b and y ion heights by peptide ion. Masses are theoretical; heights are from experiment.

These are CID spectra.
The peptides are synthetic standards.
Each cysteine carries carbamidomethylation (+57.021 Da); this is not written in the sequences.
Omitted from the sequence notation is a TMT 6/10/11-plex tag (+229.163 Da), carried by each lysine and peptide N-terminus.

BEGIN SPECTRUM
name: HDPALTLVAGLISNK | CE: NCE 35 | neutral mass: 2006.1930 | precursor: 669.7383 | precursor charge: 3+
# Peak m/z	I	assignment
1204.69	100	b10
1147.67	100	b9
1076.63	200	b8
977.56	200	b7
931.58	400	y7
864.48	100	b6
860.54	1300	y6
816.47	2000	b14++
803.52	400	y5
763.43	100	b5
759.45	10000	b13++
715.93	9600	b12++
690.43	2500	y4
659.39	700	b11++
650.35	400	b4
602.85	8101	b10++
579.31	400	b3
577.35	5400	y3
574.34	1899	b9++
538.82	2000	b8++
490.32	4399	y2
489.28	1200	b7++
482.26	100	b2
466.29	100	y7++
432.74	300	b6++
430.77	100	y6++
376.28	1300	y1
END SPECTRUM

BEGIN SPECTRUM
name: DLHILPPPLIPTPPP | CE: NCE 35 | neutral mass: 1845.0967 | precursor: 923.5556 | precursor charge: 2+
# Peak m/z	I	assignment
1536.94	6802	b12
1501.91	200	y14
1435.89	200	b11
1338.83	10000	b10
1225.75	800	b9
1138.69	100	y11
1025.60	3000	y10
1015.61	100	b7
866.02	2200	b14++
831.50	200	y8
821.51	6099	b5
817.50	200	b13++
768.97	900	b12++
751.46	400	y14++
718.45	200	b11++
708.42	900	b4
694.92	400	y13++
669.92	1500	b10++
621.36	400	y6
613.38	400	b9++
595.34	200	b3
508.28	1600	y5
411.22	200	y4
345.20	300	b1
310.18	5000	y3
END SPECTRUM

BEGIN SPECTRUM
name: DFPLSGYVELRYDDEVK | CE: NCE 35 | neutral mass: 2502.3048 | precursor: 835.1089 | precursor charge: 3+
# Peak m/z	I	assignment
1350.71	200	b10
1237.63	1801	b9
1108.59	700	b8
1080.06	3601	y16++
1064.53	1100	b16++
1014.99	900	b15++
1009.52	1000	b7
1006.53	3999	y15++
997.50	1300	y6
958.00	400	y14++
950.47	10000	b14++
901.46	1000	y13++
892.96	5098	b13++
857.95	400	y12++
846.46	700	b6
789.43	800	b5
753.91	600	b11++
747.90	400	y10++
719.41	2600	y4
702.40	800	b4
698.37	300	y9++
633.85	2500	y8++
604.39	4800	y3
589.32	300	b3
577.31	200	y7++
492.27	1400	b2
475.34	1200	y2
376.28	2900	y1
345.20	1801	b1
END SPECTRUM

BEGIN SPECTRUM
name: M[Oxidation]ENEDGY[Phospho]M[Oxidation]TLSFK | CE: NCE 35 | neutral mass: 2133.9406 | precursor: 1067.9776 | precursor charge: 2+
# Peak m/z	I	assignment
1759.68	400	b12
1758.75	300	y12
1629.71	900	y11
1612.61	300	b11
1525.58	600	b10
1515.66	500	y10
1386.62	1300	y9
1311.45	400	b8
1271.59	9600	y8
1214.57	300	y7
1164.41	800	b7
971.54	1100	y6
921.38	800	b6
879.88	1300	y12++
864.36	10000	b5
824.51	1100	y5
815.36	100	y11++
758.34	100	y10++
749.33	1300	b4
723.46	1300	y4
620.29	700	b3
610.38	4500	y3
523.34	2000	y2
506.25	700	b2
377.21	700	b1
376.28	2000	y1
END SPECTRUM

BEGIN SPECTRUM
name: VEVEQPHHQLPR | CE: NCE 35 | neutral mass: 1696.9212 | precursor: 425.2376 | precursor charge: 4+
# Peak m/z	I	assignment
814.45	300	b5
686.39	2500	b4
657.34	200	b9++
650.37	900	y5
620.83	700	y10++
593.31	800	b8++
571.30	4900	y9++
557.35	6099	b3
524.78	500	b7++
513.31	700	y4
508.61	1400	b11+++
506.78	3501	y8++
476.26	700	b10+++
458.28	6201	b2
457.24	300	y11+++
442.75	10000	y7++
438.56	500	b9+++
414.22	2100	y10+++
395.88	300	b8+++
394.22	1700	y6++
385.26	500	y3
381.20	1100	y9+++
338.19	1000	y8+++
329.24	900	b1
325.69	600	y5++
295.50	1899	y7+++
272.17	800	y2
257.16	200	y4++
175.12	200	y1
136.59	200	y2++
END SPECTRUM